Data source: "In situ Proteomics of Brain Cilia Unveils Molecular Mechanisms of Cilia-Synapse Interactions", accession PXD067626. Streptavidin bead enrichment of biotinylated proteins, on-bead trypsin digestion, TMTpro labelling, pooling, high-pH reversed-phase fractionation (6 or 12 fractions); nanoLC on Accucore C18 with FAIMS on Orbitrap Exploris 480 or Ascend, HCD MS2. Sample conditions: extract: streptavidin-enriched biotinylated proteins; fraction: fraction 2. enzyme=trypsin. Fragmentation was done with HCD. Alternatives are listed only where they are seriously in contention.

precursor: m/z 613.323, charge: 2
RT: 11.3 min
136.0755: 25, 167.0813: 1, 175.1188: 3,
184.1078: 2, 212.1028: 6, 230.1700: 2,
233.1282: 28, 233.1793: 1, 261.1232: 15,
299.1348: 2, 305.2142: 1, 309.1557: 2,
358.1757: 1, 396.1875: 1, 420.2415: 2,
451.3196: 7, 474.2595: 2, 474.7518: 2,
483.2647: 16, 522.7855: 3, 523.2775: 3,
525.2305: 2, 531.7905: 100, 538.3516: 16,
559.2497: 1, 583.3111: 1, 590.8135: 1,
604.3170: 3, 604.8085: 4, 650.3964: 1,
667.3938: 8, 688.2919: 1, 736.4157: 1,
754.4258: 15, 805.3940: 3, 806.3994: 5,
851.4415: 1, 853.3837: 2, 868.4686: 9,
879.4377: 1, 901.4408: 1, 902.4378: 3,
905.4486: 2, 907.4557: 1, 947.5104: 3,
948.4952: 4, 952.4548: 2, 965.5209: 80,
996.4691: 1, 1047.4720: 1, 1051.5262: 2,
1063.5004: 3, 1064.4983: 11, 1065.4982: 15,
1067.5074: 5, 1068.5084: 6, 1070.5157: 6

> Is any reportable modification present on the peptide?
Yes. Modification list: a TMTpro tag on K8.

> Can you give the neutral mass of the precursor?
1224.631 Da, where the mass equals 2 times (m/z − 1.00728).

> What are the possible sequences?
YPPNSESK(tmtpro)
Conf.: very strong

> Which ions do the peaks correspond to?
{"imm(Y)": 136.0755, "int PN-CO": 184.1078, "int PN": 212.1028, "a2": 233.1282, "b2": 261.1232, "int PNS": 299.1348, "cleaved tag": 305.2142, "int PPN": 309.1557, "b3": 358.1757, "int PPNS": 396.1875, "y1": 451.3196, "y6-H2O^2+": 474.2595, "y6-NH3^2+": 474.7518, "y6^2+": 483.2647, "y7-H2O^2+": 522.7855, "y7-NH3^2+": 523.2775, "int PPNSE": 525.2305, "y7^2+": 531.7905, "y2": 538.3516, "b5": 559.2497, "parent-H2O^2+": 604.3170, "parent-NH3^2+": 604.8085, "y3": 667.3938, "b6": 688.2919, "y4-H2O": 736.4157, "y4": 754.4258, "y5-NH3": 851.4415, "y5": 868.4686, "y6-H2O": 947.5104, "y6-NH3": 948.4952, "y6": 965.5209}